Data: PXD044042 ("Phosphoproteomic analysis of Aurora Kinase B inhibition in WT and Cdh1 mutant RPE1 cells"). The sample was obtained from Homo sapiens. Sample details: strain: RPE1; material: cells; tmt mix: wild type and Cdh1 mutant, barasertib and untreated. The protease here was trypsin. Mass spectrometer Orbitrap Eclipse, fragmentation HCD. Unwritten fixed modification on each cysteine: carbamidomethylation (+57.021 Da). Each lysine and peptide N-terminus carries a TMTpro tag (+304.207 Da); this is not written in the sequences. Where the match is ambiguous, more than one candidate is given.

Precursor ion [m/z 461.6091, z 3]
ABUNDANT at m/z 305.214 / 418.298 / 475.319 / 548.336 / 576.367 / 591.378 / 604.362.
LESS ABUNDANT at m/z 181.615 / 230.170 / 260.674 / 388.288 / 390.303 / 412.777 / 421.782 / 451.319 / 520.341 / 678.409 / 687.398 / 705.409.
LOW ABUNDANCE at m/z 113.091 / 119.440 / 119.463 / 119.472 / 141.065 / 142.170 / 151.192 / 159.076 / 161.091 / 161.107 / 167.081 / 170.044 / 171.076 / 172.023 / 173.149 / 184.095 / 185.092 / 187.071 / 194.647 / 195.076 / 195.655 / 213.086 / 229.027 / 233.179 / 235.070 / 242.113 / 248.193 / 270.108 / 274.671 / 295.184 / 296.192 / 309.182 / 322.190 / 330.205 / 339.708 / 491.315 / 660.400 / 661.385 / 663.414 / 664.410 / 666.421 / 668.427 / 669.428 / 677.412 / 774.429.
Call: LGETSAS[Dehydrated]K
Confidence: probable, 90%
Runners-up: nothing close
Calculated monoisotopic mass: 1381.8062 Da | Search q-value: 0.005 | Protein match: Oxytocin receptor (OXTR, P30559) | Protein positions: 357-364 | Protein's organism: Homo sapiens | Measured neutral mass: 1381.805 Da | Order not fixed by the main ion series: none
Explained peaks:
| m/z | ion |
|---|---|
| 141.065 | int(AS[Dehydrated]) |
| 159.076 | int(SA) |
| 187.071 | int(GE) |
| 260.674 | y2 2+ |
| 296.192 | y3 2+ |
| 305.214 | intact tag |
| 339.708 | y4 2+ |
| 390.303 | a1 |
| 418.298 | b1 |
| 451.319 | y1 |
| 475.319 | b2 |
| 520.341 | y2 |
| 576.367 | a3 |
| 591.378 | y3 |
| 604.362 | b3 |
| 660.400 | y4-H2O |
| 661.385 | y4-NH3 |
| 677.412 | a4 |
| 678.409 | y4 |
| 687.398 | b4-H2O |
| 705.409 | b4 |
| 774.429 | b5-H2O |